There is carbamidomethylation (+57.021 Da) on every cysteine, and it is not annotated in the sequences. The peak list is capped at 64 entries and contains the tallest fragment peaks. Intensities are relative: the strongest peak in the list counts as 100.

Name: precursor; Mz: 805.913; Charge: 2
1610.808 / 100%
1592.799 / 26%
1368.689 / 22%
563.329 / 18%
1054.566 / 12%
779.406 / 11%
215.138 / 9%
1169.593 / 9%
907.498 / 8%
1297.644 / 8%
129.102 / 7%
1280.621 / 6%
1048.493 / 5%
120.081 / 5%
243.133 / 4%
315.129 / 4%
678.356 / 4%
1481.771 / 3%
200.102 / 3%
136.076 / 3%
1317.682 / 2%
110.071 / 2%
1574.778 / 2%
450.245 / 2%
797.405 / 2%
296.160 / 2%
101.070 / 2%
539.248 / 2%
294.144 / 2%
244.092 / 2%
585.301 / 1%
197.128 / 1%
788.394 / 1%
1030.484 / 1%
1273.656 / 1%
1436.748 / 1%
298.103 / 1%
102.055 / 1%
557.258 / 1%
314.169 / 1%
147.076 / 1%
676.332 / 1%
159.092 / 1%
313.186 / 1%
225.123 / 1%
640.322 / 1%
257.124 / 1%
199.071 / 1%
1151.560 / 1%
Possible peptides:
#1 EIAQDFKTDLRFQ	firm
PTMs: none
Explained intensity: 83%
Bonds covered: 12 of 12
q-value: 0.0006
Neutral mass: 1609.811 Da
Matched peaks: imm Q 101.07, a_1 102.06, imm F 120.08, y_1 147.08, internal AQ 200.10, a_2 215.14, b_2-18 225.12, b_2 243.13, internal QD 244.09, y_2 294.14, b_3-18 296.16, internal IAQ 313.19, b_3 314.17, internal AQD 315.13, y_3 450.25, b_5-18 539.25, b_5 557.26, y_4 563.33, y_9^2 585.30, y_10-18^2 640.32, y_11-17^2 676.33, y_5 678.36, y_6 779.41, parent-17^2 797.41, y_7 907.50, b_9-18 1030.48, b_9 1048.49, y_8 1054.57, y_9 1169.59, y_10-17 1280.62, y_10 1297.64, b_11 1317.68, y_11 1368.69, y_12 1481.77, parent 1610.81

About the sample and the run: Material from Mus musculus was analysed. Conditions of this sample: extract: 80% acetonitrile supernatant, HLB solid phase extraction, reduced and alkylated peptides. Proteolytic digestion was not part of the sample preparation. Instrument used: Q Exactive.